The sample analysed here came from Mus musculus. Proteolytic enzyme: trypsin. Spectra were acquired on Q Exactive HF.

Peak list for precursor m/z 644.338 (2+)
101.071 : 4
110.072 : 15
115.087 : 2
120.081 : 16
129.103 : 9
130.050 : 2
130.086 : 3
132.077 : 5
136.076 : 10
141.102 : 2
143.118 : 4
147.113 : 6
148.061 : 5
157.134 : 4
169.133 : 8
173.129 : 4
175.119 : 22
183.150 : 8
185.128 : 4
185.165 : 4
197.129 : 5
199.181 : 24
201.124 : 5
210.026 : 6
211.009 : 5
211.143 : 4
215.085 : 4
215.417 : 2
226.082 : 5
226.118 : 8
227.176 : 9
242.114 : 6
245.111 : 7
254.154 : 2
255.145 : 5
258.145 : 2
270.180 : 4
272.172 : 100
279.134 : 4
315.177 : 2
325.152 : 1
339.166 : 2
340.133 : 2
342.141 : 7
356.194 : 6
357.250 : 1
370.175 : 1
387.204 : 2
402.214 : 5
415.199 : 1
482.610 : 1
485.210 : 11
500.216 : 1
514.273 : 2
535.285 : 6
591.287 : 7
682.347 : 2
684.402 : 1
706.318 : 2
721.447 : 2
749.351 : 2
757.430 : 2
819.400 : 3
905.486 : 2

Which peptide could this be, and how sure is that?
1. LINQLDGFDPR, firm

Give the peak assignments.
imm. Q = 101.07 | imm. F = 120.08 | y1 = 175.12 | a2 = 199.18 | b2 = 227.18 | y2-NH3 = 255.15 | y2 = 272.17 | int. INQ = 356.19 | y3-NH3 = 370.18 | y3 = 387.20 | y5 = 591.29 | y6 = 706.32 | y7 = 819.40

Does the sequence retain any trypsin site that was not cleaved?
None.

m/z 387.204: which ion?
mz=387.204; ion=y3; description=the last 3 residues (DPR), charge 1+

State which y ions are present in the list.
y1, y2, y3, y5, y6 and y7.

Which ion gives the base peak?
The peak at m/z 272.172 belongs to y2, i.e. the last 2 residues (PR), charge 1+.